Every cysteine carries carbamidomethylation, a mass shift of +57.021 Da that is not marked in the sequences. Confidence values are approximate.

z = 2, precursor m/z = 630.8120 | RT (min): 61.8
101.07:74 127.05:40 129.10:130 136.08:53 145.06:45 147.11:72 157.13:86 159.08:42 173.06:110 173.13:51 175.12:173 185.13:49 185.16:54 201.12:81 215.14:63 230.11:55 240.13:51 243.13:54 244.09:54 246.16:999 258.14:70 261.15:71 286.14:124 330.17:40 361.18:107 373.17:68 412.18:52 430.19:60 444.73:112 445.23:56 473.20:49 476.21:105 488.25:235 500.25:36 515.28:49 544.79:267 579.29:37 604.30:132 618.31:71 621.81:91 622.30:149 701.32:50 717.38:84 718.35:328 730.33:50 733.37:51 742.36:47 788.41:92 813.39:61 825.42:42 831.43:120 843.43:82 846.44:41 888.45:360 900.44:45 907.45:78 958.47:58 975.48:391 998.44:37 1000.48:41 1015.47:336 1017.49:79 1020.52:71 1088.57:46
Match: GDLSGLNKDDAR
Certainty: very high
Mods: none
Molecular formula: C50H85N17O21
Monoisotopic mass: 1259.6106 Da
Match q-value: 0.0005
Neutral mass: 1259.609 Da
Order taken from the database: G1-D2
Assigned peaks:
a2	145.06
b2	173.06
internal-LS-28	173.13
y1	175.12
internal-LS	201.12
y2	246.16
a3	258.14
b3	286.14
y3	361.18
b4	373.17
b5-18	412.18
b5	430.19
y8(2+)	444.73
internal-NKDD	473.20
y4	476.21
y9(2+)	488.25
y10(2+)	544.79
y5	604.30
precursor-18(2+)	621.81
precursor-17(2+)	622.30
y6-17	701.32
y6	718.35
y7	831.43
y8	888.45
b9	900.44
y9	975.48
b10-17	998.44
b10	1015.47
y10	1088.57

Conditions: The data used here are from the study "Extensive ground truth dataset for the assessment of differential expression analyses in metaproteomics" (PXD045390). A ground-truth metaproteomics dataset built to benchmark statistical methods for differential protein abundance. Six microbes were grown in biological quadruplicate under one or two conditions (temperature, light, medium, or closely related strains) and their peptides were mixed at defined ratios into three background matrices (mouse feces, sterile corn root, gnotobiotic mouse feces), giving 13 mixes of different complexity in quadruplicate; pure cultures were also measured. The peptides result from digestion with trypsin. The instrument was Orbitrap Exploris 480, and the fragmentation method was HCD.